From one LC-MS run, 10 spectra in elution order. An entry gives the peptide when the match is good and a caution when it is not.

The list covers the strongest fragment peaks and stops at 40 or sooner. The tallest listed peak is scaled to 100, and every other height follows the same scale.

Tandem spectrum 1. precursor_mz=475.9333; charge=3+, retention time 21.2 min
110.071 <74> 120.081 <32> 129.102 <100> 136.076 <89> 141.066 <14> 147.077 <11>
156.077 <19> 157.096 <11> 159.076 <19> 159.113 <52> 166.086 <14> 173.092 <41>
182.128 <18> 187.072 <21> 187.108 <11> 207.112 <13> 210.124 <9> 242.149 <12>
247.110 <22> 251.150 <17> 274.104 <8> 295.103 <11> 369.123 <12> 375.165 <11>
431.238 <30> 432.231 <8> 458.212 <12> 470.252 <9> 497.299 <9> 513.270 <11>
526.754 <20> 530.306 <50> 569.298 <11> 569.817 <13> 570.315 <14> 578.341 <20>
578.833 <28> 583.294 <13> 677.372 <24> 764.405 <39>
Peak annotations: no ion series assigned
Candidate: no confident match

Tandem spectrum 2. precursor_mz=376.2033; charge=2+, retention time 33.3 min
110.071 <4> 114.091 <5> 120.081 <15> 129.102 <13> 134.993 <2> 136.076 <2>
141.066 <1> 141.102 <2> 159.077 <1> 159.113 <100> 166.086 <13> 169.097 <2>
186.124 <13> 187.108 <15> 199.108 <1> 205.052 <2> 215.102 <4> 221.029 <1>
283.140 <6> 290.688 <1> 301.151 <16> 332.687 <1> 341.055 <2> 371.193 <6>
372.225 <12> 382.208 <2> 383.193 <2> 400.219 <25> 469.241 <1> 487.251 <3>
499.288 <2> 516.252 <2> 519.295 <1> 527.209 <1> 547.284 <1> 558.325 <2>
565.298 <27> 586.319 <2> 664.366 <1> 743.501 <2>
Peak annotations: no ion series assigned
Candidate: no confident match

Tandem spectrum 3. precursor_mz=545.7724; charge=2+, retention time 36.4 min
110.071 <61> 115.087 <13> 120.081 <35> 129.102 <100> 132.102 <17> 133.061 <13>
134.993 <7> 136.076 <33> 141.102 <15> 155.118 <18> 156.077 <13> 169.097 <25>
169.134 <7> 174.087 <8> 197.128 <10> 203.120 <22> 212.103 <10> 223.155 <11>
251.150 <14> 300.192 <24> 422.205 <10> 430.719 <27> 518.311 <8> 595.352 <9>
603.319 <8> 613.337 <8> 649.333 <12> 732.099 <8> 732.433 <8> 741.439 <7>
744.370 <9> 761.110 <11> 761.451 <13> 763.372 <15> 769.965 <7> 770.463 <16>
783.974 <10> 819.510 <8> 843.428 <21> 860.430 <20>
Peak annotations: y1 +N 133.061 | y6 649.333 | y7 +N 763.372 | y8 +P 860.430 | y8 2+ 430.719 | y8-NH3 2+ 422.205 | a2 203.120
Candidate: VMPNGMLKSN
ID confidence: probable, 90%
Runners-up: none
Modifications: none
Precursor mass error: -0.8 ppm

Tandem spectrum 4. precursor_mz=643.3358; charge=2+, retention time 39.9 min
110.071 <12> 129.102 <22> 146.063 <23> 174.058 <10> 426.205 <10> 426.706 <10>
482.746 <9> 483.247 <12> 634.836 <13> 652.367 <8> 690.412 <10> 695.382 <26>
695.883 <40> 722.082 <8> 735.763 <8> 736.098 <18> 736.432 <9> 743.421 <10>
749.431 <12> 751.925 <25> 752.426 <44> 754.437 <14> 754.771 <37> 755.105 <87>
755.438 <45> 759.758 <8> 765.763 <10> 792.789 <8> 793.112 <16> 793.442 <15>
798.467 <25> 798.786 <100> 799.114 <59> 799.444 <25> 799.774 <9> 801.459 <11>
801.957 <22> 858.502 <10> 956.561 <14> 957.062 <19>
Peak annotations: no ion series assigned
Candidate: not identified

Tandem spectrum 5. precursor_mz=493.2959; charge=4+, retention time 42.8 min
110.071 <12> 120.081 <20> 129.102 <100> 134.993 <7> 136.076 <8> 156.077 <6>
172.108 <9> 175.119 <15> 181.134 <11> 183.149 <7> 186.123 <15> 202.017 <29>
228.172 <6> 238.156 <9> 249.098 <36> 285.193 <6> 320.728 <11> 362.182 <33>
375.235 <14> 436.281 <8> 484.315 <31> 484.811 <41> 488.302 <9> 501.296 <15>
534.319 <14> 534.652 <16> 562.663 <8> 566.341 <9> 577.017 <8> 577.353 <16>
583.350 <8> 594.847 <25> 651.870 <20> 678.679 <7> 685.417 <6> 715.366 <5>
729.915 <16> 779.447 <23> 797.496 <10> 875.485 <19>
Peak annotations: no ion series assigned
Candidate: unknown

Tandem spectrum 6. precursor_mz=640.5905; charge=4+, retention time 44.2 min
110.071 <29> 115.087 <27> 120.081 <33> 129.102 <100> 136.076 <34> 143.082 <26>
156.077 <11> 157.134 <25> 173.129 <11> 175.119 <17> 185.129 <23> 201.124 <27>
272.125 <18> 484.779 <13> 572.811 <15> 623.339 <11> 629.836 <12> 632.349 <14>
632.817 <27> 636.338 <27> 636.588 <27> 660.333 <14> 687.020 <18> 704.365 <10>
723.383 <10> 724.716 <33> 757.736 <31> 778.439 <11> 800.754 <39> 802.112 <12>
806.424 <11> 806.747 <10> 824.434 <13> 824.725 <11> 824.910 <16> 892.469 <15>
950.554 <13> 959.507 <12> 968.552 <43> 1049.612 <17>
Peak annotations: y1 +R 175.119 | y11 2+ 704.365 | y18 4+ 572.811 | y19 3+ +E 806.424 | b2 +AA 143.082 | b3 +E 272.125 | b15 2+ 892.469 | a2 115.087 | precursor-NH3 4+ 636.338 | imm F 120.081 | precursor-NH3 4+ M+1 636.588
Candidate: AAEVLQNNRRLFEQNVQRSMR
ID confidence: probable, 90%
Runners-up: none
Modifications: none
Precursor mass error: +3.2 ppm

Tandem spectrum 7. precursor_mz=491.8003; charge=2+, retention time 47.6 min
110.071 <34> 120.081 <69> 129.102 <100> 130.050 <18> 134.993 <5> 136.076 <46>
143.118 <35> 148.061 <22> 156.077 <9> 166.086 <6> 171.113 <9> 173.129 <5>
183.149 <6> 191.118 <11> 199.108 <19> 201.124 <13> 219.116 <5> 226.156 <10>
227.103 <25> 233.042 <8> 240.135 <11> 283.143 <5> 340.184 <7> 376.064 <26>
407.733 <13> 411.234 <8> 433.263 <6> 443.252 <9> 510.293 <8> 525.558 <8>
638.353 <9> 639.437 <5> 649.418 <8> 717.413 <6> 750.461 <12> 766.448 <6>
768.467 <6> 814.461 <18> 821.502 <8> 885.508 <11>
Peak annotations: b2 +PE 227.103 | b3 +L 340.184 | b5 +AV 510.293 | b6 +Q 638.353 | b7 +K 766.448 | b8 2+ +V 433.263 | a2 199.108
Candidate: PELAVQKVV
ID confidence: favoured, 80%
Runners-up: none of these [outside chance, 20%]

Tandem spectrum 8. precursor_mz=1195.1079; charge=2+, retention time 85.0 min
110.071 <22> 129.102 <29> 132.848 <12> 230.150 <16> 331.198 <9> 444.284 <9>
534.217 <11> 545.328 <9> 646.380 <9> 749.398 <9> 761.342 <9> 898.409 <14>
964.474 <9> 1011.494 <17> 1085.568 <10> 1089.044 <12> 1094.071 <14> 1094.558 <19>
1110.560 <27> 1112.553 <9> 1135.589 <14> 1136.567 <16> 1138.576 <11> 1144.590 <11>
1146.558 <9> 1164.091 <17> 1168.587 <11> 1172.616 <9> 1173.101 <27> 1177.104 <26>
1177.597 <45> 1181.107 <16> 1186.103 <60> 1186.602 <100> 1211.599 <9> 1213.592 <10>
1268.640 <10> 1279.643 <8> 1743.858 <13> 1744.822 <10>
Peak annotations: no ion series assigned
Candidate: no peptide assigned

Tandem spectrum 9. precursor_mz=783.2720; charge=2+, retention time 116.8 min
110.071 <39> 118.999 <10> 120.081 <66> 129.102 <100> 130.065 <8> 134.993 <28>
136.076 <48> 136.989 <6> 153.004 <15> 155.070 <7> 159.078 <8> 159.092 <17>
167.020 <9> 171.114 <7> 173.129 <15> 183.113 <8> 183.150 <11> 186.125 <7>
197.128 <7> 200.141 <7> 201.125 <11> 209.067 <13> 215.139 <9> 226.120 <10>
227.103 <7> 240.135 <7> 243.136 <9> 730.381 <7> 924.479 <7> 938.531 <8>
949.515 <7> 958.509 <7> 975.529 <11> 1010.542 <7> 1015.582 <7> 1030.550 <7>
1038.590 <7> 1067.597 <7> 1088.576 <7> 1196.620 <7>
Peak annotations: no ion series assigned
Candidate: none found

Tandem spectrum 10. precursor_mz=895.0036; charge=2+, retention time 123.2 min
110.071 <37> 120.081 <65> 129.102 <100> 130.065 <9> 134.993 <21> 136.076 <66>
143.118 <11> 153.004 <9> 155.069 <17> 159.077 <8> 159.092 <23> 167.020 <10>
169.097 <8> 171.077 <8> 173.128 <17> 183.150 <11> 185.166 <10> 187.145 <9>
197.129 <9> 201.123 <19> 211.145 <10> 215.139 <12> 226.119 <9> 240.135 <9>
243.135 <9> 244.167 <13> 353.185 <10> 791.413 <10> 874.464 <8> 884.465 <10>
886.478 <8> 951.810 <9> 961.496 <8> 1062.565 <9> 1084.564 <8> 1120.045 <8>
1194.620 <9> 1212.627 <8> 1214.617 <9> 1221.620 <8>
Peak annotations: no ion series assigned
Candidate: unidentified

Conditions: The study's record names Escherichia coli and Homo sapiens. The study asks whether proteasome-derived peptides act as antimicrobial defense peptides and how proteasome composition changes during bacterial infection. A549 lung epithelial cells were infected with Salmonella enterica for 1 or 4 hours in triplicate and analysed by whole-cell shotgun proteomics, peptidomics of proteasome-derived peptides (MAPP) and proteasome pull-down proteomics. Sample conditions: strain: A549; material: cells. The peptides were not produced by a protease digestion step. Instrument and fragmentation method: Orbitrap Exploris 480, HCD.